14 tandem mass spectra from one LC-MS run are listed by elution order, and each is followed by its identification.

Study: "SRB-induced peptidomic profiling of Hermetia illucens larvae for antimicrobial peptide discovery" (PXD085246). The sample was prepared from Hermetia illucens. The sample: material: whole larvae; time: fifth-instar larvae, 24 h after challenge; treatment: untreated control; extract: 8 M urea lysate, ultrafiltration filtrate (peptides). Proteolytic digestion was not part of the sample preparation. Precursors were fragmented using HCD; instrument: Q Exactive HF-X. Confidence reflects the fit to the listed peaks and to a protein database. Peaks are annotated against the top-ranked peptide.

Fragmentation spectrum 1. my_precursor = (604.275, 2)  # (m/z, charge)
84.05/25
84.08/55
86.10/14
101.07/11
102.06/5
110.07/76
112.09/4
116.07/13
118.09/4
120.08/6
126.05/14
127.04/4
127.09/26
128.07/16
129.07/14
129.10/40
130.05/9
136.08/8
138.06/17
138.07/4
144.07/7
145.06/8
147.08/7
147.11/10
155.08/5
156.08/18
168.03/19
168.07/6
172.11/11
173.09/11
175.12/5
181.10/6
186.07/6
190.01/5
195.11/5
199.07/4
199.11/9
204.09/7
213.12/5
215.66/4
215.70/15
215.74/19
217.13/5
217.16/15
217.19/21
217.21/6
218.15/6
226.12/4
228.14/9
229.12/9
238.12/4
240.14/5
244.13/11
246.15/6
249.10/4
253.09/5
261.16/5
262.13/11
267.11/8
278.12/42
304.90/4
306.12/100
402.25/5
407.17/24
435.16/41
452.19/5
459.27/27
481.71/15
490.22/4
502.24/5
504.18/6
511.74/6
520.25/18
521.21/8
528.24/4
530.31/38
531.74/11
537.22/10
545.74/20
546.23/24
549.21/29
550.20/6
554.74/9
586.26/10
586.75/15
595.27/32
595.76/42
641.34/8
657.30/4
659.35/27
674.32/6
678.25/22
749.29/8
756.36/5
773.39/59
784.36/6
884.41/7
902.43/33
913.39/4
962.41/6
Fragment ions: 118.09 (y1) | 246.15 (y2) | 402.25 (y3) | 459.27 (y4) | 530.31 (y5) | 659.35 (y6) | 773.39 (y7) | 902.43 (y8) | 520.25 (y9++) | 306.12 (b3) | 435.16 (b4) | 549.21 (b5) | 678.25 (b6) | 749.29 (b7) | 962.41 (b9) | 481.71 (b9++) | 545.74 (b10++) | 228.14 (y2-H2O) | 229.12 (y2-NH3) | 641.34 (y6-H2O) | 756.36 (y7-NH3) | 511.74 (y9-NH3++) | 537.22 (b10-NH3++) | 84.05 (a1) | 278.12 (a3) | 407.17 (a4) | 521.21 (a5) | 595.27 (prec-H2O++) | 595.76 (prec-NH3++) | 129.07 (internal AG) | 249.10 (internal HE-H2O) | 267.11 (internal HE) | 101.07 (imm(Q)) | 102.06 (imm(E)) | 110.07 (imm(H)) | 112.09 (imm(R-NH3))
Top hit: (pyro)-QGHENEAGRQV
Confidence: secure, 99%
Elemental formula: C48H74N18O19

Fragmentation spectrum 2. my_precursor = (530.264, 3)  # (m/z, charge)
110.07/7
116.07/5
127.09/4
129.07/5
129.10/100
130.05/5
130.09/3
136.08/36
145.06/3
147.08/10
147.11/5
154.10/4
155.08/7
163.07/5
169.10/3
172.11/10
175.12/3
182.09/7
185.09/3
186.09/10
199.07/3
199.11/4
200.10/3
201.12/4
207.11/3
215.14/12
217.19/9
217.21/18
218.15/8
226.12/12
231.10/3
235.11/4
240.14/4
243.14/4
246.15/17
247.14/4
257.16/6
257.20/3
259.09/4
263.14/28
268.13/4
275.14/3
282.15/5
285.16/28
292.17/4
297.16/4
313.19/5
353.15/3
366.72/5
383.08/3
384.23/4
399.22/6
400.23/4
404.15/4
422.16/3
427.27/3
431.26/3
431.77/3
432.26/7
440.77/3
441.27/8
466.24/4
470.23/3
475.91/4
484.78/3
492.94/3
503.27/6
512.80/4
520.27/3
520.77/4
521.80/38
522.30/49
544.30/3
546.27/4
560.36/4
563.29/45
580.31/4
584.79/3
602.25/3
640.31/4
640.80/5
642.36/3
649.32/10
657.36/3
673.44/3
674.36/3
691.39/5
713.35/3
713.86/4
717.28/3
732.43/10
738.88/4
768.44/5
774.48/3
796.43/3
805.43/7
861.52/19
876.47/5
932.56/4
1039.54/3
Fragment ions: 466.24 (y3) | 563.29 (y4) | 282.15 (y4++) | 691.39 (y5) | 805.43 (y6) | 876.47 (y7) | 1039.54 (y8) | 520.27 (y8++) | 584.79 (y9++) | 649.32 (y10++) | 713.35 (y11++) | 475.91 (y11+++) | 292.17 (b2) | 546.27 (y4-NH3) | 674.36 (y5-NH3) | 640.31 (y10-H2O++) | 640.80 (y10-NH3++) | 275.14 (b2-NH3) | 136.08 (imm(Y)) | 520.77 (y8++ 13C) | 713.86 (y11++ 13C)
Top hit: YKEEYANKPQRY
Confidence: secure, 99%
Elemental formula: C72H105N19O22

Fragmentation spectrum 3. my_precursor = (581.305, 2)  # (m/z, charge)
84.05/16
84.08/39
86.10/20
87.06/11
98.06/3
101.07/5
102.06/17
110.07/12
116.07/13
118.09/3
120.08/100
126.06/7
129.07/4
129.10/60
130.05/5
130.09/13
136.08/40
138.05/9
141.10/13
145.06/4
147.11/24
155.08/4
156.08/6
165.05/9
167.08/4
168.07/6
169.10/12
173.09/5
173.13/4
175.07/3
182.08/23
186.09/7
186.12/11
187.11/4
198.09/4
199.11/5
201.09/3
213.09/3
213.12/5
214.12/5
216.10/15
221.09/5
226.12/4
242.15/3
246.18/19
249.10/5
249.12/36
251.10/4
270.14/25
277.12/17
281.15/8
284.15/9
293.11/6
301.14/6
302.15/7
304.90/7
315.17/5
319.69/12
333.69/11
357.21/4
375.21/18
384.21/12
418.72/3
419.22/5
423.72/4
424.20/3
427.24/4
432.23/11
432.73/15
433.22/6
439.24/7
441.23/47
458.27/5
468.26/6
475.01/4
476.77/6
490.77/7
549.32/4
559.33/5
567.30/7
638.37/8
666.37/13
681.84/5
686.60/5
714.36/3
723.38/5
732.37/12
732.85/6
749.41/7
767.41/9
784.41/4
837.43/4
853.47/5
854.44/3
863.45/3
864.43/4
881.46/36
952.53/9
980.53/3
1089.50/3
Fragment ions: 182.08 (y1) | 281.15 (y2) | 723.38 (y6) | 169.10 (b2) | 439.24 (b4) | 567.30 (b5) | 284.15 (b5++) | 666.37 (b6) | 333.69 (b6++) | 767.41 (b7) | 384.21 (b7++) | 881.46 (b8) | 441.23 (b8++) | 980.53 (b9) | 490.77 (b9++) | 749.41 (b7-H2O) | 375.21 (b7-H2O++) | 863.45 (b8-H2O) | 864.43 (b8-NH3) | 432.23 (b8-H2O++) | 432.73 (b8-NH3++) | 141.10 (a2) | 853.47 (a8) | 952.53 (a9) | 315.17 (internal VTN) | 84.05 (imm(Q-NH3)) | 87.06 (imm(N)) | 101.07 (imm(Q)) | 136.08 (imm(Y))
Top hit: PANRQVTNVY
Confidence: secure, 99%
Elemental formula: C50H80N16O16

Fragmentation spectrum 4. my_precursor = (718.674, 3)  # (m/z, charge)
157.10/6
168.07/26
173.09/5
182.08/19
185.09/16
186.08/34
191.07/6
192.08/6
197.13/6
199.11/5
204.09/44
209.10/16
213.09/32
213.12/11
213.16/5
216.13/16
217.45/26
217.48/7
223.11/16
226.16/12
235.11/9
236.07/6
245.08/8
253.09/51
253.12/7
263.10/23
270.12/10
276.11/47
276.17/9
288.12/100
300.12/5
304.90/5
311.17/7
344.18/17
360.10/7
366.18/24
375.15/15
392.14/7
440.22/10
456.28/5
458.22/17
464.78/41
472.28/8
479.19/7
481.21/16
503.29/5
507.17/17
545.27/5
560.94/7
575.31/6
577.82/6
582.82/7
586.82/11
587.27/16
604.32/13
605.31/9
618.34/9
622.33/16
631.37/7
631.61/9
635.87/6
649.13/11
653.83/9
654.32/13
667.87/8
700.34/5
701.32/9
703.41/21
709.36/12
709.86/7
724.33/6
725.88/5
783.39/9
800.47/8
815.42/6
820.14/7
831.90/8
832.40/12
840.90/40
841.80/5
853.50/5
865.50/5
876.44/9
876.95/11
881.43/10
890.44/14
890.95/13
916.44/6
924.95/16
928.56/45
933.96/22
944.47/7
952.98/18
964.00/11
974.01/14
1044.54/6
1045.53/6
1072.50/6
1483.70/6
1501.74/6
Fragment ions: 191.07 (y2) | 288.12 (y3) | 375.15 (y4) | 253.09 (b2) | 366.18 (b3) | 481.21 (b4) | 724.33 (b6) | 783.39 (b14++) | 840.90 (b15++) | 890.44 (b16++) | 933.96 (b17++) | 831.90 (b15-H2O++) | 832.40 (b15-NH3++) | 881.43 (b16-H2O++) | 924.95 (b17-H2O++) | 300.12 (internal SPD)
Top hit: DHIDKDAQIRSQASDVSPDG
Confidence: probable, 90%
Elemental formula: C87H140N28O36

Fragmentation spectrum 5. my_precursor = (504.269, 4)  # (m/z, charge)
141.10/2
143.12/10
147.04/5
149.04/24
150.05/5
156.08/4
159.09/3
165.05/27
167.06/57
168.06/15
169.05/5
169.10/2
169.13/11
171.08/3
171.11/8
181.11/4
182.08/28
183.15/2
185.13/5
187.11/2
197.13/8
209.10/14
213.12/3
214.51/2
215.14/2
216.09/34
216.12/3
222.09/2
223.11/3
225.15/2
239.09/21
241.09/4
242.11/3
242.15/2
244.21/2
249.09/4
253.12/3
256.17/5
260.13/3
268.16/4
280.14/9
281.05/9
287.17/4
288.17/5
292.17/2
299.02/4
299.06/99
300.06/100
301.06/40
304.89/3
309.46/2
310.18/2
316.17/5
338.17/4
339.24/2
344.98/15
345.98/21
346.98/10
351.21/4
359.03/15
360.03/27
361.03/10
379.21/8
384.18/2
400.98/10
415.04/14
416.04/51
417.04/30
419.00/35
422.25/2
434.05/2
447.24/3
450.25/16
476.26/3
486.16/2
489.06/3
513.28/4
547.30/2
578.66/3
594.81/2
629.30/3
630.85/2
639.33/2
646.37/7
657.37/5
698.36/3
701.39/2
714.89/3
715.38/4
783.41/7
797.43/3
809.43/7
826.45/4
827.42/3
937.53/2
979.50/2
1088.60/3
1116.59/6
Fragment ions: 182.08 (y1) | 253.12 (y2) | 171.11 (b2) | 242.15 (b3) | 379.21 (b4) | 450.25 (b5) | 547.30 (b6) | 646.37 (b7) | 809.43 (b8) | 937.53 (b9) | 714.89 (b14++) | 783.41 (b15++) | 594.81 (y11-NH3++) | 143.12 (a2) | 351.21 (a4) | 422.25 (a5)
Top hit: AVAHAPVYKSYVAAHPVAY
Confidence: probable, 90%
Elemental formula: C96H140N24O24

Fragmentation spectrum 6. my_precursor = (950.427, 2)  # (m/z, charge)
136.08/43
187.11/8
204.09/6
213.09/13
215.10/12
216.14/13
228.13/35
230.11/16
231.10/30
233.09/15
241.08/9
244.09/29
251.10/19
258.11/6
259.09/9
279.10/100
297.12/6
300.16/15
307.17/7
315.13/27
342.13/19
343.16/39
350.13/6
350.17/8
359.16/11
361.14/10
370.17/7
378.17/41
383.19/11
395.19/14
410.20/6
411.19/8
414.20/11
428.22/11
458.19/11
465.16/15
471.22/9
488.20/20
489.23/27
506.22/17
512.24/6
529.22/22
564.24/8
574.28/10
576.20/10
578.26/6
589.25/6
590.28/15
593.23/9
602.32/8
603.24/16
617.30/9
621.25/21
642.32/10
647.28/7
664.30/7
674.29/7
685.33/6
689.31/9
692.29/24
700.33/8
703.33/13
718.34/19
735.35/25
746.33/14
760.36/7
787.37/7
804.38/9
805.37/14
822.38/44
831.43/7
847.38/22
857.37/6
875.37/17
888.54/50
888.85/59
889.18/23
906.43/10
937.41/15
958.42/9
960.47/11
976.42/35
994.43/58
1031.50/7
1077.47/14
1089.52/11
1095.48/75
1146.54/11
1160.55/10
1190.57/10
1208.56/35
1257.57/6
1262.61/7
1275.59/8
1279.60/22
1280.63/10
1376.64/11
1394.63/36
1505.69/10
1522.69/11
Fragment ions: 735.35 (y6) | 822.38 (y7) | 937.41 (y8) | 994.43 (y9) | 1095.48 (y10) | 1208.56 (y11) | 1279.60 (y12) | 279.10 (b2) | 378.17 (b3) | 506.22 (b4) | 621.25 (b5) | 692.29 (b6) | 805.37 (b7) | 1394.63 (b13) | 1522.69 (b14) | 231.10 (y2-H2O) | 488.20 (y4-H2O) | 589.25 (y5-H2O) | 804.38 (y7-H2O) | 976.42 (y9-H2O) | 1077.47 (y10-H2O) | 1190.57 (y11-H2O) | 603.24 (b5-H2O) | 1275.59 (b12-H2O) | 1376.64 (b13-H2O) | 689.31 (b13-NH3++) | 1505.69 (b14-NH3) | 251.10 (a2) | 350.17 (a3) | 664.30 (a6) | 187.11 (internal DV-CO) | 215.10 (internal DV) | 216.14 (internal SK) | 228.13 (internal VQ) | 230.11 (internal TQ) | 241.08 (internal EE-H2O) | 244.09 (internal QD) | 258.11 (internal QE) | 259.09 (internal EE) | 300.16 (internal DAL) | 315.13 (internal QDA) | 343.16 (internal DVQ) | 359.16 (internal TQE) | 361.14 (internal TGDS) | 136.08 (imm(Y))
Top hit: YDVQDALTGDSKTQEET
Confidence: secure, 99%
Elemental formula: C78H122N20O35

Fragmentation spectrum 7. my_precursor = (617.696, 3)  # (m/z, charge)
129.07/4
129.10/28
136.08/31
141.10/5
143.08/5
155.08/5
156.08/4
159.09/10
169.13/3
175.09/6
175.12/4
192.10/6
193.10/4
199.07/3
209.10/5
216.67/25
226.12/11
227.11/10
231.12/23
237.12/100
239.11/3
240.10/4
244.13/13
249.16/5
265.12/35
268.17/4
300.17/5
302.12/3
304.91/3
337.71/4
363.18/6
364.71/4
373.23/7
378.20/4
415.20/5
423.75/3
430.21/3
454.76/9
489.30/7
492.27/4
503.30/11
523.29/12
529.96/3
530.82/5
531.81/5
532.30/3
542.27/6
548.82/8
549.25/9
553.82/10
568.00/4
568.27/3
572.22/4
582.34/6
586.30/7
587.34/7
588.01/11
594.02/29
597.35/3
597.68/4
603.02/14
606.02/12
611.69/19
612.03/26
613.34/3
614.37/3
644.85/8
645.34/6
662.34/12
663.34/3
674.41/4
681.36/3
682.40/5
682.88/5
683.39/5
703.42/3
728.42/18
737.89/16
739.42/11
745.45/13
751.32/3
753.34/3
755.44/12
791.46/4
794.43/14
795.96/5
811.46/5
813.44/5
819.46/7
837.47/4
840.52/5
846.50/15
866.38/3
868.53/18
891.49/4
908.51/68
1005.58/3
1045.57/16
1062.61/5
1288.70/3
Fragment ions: 745.45 (y6) | 373.23 (y6++) | 846.50 (y7) | 423.75 (y7++) | 492.27 (y8++) | 548.82 (y9++) | 613.34 (y10++) | 594.02 (y15+++) | 143.08 (b2) | 244.13 (b3) | 755.44 (b7) | 868.53 (b8) | 1005.58 (b9) | 503.30 (b9++) | 553.82 (b10++) | 532.30 (y4-NH3) | 728.42 (y6-NH3) | 364.71 (y6-NH3++) | 682.40 (y11-H2O++) | 682.88 (y11-NH3++) | 739.42 (y12-NH3++) | 795.96 (y13-NH3++) | 226.12 (b3-H2O) | 611.69 (prec-H2O+++) | 612.03 (prec-NH3+++)
Top hit: AATLLREIHTPVFRRA
Confidence: probable, 90%
Elemental formula: C83H139N27O21
Likely also present: TYLWDKHPIRPFAHA (3+, m/z 617.99): 227.11 (y2) | 265.12 (b2) | 378.20 (b3) | 542.27 (y5) | 811.46 (y7) | 908.51 (y8) | 1045.57 (y9)

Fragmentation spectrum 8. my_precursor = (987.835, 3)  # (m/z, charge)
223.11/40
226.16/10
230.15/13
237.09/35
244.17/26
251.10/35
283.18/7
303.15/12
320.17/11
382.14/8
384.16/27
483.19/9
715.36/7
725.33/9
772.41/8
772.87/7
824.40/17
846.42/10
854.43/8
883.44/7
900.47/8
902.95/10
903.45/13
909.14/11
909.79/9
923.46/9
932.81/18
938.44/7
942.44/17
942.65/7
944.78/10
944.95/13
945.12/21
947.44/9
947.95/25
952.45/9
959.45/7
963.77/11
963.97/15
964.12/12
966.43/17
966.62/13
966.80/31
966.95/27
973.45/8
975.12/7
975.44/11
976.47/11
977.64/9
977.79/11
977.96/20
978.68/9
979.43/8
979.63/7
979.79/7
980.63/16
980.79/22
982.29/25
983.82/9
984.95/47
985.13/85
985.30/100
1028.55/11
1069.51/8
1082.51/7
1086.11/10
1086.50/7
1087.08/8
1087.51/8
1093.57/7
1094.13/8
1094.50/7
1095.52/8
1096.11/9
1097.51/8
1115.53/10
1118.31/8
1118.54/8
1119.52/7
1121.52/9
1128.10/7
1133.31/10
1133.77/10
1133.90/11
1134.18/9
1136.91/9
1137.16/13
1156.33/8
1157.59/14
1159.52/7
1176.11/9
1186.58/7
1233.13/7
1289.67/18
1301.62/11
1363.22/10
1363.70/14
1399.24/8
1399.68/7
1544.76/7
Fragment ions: 237.09 (y2) | 384.16 (y3) | 772.41 (y6) | 900.47 (y7) | 1028.55 (y8) | 1157.59 (y9) | 1176.11 (y19++) | 251.10 (b2) | 382.14 (b3) | 483.19 (b4) | 725.33 (b6) | 824.40 (b7) | 1186.58 (b10) | 1301.62 (b11) | 715.36 (b12++) | 1544.76 (b13) | 772.87 (b13++) | 846.42 (b14++) | 902.95 (b15++) | 1233.13 (b20++) | 1289.67 (b21++) | 1363.22 (b22++) | 883.44 (y7-NH3) | 223.11 (a2) | 903.45 (b15++ 13C)
Top hit: SYMTKNVKYADKDFLEKQKFIFAM(ox)
Confidence: secure, 99%
Elemental formula: C137H209N31O38S2

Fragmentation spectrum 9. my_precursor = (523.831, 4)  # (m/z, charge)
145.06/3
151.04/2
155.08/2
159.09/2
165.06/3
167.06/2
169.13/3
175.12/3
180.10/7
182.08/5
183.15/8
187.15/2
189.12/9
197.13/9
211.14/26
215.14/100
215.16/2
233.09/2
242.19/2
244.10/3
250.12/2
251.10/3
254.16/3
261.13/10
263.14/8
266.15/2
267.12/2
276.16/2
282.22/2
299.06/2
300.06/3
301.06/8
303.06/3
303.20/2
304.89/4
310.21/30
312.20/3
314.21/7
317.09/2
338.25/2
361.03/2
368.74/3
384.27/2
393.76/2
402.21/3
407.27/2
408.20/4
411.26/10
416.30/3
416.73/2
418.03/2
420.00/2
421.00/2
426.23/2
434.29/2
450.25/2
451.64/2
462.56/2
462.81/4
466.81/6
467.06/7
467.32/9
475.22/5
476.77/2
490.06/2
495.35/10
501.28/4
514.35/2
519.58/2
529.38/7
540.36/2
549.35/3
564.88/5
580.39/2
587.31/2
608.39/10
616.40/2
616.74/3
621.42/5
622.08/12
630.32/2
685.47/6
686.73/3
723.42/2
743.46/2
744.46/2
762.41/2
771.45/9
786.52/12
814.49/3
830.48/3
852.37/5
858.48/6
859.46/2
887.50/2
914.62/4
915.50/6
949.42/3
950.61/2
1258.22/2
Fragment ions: 416.30 (y3) | 529.38 (y4) | 685.47 (y6) | 786.52 (y7) | 393.76 (y7++) | 914.62 (y8) | 514.35 (y9++) | 564.88 (y10++) | 621.42 (y11++) | 622.08 (y16+++) | 466.81 (y16++++) | 723.42 (b6) | 426.23 (b7++) | 519.58 (prec-NH3++++) | 467.06 (y16++++ 13C) | 467.32 (y16++++ 13C2)
Top hit: (ac)-ADPRLKQLTIKTGVLKRL
Confidence: probable, 90%
Elemental formula: C94H170N28O25

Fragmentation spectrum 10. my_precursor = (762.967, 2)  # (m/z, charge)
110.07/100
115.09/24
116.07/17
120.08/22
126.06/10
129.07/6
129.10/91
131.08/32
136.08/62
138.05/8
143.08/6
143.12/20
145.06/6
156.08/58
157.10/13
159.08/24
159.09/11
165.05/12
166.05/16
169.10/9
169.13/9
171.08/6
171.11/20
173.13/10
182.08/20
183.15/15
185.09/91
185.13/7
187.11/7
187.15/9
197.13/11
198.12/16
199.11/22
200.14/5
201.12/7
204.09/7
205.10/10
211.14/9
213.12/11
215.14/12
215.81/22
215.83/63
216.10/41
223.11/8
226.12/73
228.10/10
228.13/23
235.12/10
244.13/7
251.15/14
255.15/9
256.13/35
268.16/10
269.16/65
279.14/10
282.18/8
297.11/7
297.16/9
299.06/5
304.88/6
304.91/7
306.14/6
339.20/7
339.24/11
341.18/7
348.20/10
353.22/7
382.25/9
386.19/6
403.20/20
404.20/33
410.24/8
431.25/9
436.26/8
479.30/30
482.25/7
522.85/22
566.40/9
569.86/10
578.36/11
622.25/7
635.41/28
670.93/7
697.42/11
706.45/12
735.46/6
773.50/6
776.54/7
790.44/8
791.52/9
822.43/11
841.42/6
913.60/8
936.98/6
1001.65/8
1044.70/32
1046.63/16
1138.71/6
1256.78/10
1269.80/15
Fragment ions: 269.16 (y2) | 382.25 (y3) | 479.30 (y4) | 578.36 (y5) | 1044.70 (y9) | 522.85 (y9++) | 1269.80 (y11) | 635.41 (y11++) | 670.93 (y12++) | 706.45 (y13++) | 185.09 (b2) | 256.13 (b3) | 410.24 (b8++) | 1046.63 (b10) | 1256.78 (b12) | 697.42 (b13++) | 251.15 (y2-H2O) | 157.10 (a2) | 228.13 (a3) | 297.16 (internal APQ) | 339.20 (internal QPL) | 339.24 (internal PLK) | 348.20 (internal PIH) | 436.26 (internal PQPL) | 566.40 (internal PLKKV) | 110.07 (imm(H))
Top hit: (ac)-AAAPQPLKKVPIHL
Confidence: secure, 99%
Elemental formula: C72H121N19O17

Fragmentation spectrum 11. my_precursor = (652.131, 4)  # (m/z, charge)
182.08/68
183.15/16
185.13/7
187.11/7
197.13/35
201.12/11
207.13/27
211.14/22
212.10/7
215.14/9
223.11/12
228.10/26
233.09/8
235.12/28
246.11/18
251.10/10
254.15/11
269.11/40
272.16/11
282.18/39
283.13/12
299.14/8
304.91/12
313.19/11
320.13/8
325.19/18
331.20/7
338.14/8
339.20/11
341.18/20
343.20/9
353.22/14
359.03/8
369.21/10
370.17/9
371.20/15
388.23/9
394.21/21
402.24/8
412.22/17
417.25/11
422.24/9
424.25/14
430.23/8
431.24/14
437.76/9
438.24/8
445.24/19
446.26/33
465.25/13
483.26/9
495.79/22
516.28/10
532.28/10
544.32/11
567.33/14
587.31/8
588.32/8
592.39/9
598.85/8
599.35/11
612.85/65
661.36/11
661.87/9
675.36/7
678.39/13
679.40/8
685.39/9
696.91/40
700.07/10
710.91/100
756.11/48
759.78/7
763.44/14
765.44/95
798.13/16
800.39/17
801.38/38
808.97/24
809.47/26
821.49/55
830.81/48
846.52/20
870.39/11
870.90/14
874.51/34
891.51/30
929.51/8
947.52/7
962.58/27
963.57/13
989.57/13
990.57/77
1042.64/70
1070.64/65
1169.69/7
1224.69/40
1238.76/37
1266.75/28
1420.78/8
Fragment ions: 215.14 (y2) | 989.57 (y9) | 371.20 (b3) | 567.33 (b5) | 763.44 (b7) | 891.51 (b8) | 446.26 (b8++) | 990.57 (b9) | 495.79 (b9++) | 544.32 (b10++) | 1224.69 (b11) | 612.85 (b11++) | 661.36 (b12++) | 710.91 (b13++) | 808.97 (b15++) | 700.07 (b19+++) | 765.44 (b21+++) | 830.81 (b23+++) | 197.13 (y2-H2O) | 388.23 (y7-H2O++) | 874.51 (y8-H2O) | 437.76 (y8-H2O++) | 1070.64 (y10-H2O) | 1266.75 (y12-H2O) | 187.11 (a2) | 962.58 (a9) | 325.19 (internal PVQ) | 424.25 (internal VPVQ) | 431.24 (internal VPHP) | 678.39 (internal PVPVER) | 809.47 (b15++ 13C)
Top hit: VDRPVPVQVPHPVPVPVERPVPVP
Confidence: secure, 99%
Elemental formula: C122H197N33O30

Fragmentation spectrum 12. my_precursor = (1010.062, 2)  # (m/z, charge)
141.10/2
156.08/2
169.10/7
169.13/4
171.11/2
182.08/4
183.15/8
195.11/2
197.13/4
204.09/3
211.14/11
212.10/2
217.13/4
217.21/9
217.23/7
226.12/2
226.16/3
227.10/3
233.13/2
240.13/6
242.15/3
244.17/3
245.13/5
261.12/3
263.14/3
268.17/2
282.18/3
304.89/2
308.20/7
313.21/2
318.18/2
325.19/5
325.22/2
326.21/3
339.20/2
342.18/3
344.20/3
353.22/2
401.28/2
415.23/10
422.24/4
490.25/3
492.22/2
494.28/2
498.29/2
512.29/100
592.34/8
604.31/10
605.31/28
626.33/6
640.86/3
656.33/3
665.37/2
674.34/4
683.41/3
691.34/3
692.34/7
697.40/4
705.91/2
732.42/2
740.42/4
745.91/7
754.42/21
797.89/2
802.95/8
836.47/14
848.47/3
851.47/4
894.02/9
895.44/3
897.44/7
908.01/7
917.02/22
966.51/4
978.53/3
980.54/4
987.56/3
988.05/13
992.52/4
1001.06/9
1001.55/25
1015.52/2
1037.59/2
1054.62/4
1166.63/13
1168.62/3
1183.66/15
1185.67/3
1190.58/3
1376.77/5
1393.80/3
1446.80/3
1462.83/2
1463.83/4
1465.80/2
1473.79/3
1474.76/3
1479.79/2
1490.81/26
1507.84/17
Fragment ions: 318.18 (y2) | 415.23 (y3) | 512.29 (y4) | 626.33 (y5) | 836.47 (y7) | 313.21 (b2) | 498.29 (b4) | 1054.62 (b10) | 1183.66 (b11) | 592.34 (b11++) | 640.86 (b12++) | 1393.80 (b13) | 697.40 (b13++) | 1507.84 (b14) | 754.42 (b14++) | 802.95 (b15++) | 851.47 (b16++) | 908.01 (b17++) | 494.28 (y4-H2O) | 1037.59 (b10-NH3) | 1166.63 (b11-NH3) | 1376.77 (b13-NH3) | 1490.81 (b14-NH3) | 745.91 (b14-NH3++) | 1001.06 (prec-H2O++) | 1001.55 (prec-NH3++) | 171.11 (internal LG) | 183.15 (internal PI-CO) | 195.11 (internal PP) | 211.14 (internal PI) | 212.10 (internal NP) | 227.10 (internal EP) | 308.20 (internal PPL) | 325.19 (internal PIN) | 422.24 (internal PINP)
Top hit: RRANIATTLGEPINPPLW
Confidence: secure, 99%
Elemental formula: C91H147N27O25

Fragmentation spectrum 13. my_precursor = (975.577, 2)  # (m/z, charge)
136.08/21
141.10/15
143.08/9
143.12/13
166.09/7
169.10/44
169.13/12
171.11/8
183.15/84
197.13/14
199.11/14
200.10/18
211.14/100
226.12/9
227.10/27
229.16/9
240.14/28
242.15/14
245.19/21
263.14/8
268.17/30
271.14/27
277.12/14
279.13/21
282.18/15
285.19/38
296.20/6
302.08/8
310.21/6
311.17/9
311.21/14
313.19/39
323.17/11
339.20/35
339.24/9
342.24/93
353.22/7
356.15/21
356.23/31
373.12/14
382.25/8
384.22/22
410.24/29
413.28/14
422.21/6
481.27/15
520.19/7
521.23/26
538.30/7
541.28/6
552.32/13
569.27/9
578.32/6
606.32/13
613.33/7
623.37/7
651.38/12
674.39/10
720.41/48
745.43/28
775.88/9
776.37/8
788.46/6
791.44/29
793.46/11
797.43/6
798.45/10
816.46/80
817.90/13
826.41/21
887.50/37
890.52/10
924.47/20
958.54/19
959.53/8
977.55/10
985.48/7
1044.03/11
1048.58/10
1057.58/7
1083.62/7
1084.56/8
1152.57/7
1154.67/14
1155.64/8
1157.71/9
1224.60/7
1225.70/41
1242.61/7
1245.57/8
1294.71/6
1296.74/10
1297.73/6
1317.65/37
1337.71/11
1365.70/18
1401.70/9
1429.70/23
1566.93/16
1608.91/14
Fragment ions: 245.19 (y2) | 342.24 (y3) | 413.28 (y4) | 1566.93 (y16) | 143.08 (b2) | 200.10 (b3) | 313.19 (b4) | 384.22 (b5) | 481.27 (b6) | 552.32 (b7) | 651.38 (b8) | 793.46 (b10) | 1608.91 (b18) | 285.19 (a4) | 356.23 (a5) | 136.08 (imm(Y))
Top hit: AAGIAPAVAAPLKYTAAAPLL
Confidence: secure, 99%
Elemental formula: C92H152N22O24

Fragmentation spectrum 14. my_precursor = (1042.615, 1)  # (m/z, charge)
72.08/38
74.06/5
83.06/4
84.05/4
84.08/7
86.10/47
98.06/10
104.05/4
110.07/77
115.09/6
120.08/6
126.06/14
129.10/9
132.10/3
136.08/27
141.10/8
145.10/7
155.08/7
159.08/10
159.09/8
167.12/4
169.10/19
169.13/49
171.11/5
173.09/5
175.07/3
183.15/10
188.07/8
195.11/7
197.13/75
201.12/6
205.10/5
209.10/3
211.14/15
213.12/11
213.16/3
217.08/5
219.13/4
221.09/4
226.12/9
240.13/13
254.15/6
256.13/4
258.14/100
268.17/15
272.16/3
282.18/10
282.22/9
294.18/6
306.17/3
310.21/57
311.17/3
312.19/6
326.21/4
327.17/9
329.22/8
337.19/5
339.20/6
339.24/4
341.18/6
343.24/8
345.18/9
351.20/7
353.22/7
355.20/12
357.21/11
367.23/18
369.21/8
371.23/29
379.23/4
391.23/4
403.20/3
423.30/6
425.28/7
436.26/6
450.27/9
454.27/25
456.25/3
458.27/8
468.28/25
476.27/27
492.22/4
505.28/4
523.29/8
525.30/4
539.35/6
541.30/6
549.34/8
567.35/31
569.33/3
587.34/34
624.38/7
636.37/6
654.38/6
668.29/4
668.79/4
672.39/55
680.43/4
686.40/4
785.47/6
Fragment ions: 132.10 (y1) | 219.13 (y2) | 306.17 (y3) | 476.27 (y5) | 672.39 (y7) | 785.47 (y8) | 159.08 (b2) | 258.14 (b3) | 371.23 (b4) | 468.28 (b5) | 567.35 (b6) | 680.43 (b7) | 201.12 (y2-H2O) | 345.18 (y4-H2O) | 458.27 (y5-H2O) | 654.38 (y7-H2O) | 450.27 (b5-H2O) | 549.34 (b6-H2O) | 343.24 (a4) | 539.35 (a6) | 310.21 (internal VLP) | 357.21 (internal VIGS) | 367.23 (internal PVIG) | 423.30 (internal LPVI) | 454.27 (internal PVIGS) | 541.30 (internal PVIGSS) | 72.08 (imm(V)) | 86.10 (imm(L/I))
Top hit: SAVLPVIGSSL
Confidence: secure, 99%
Elemental formula: C47H83N11O15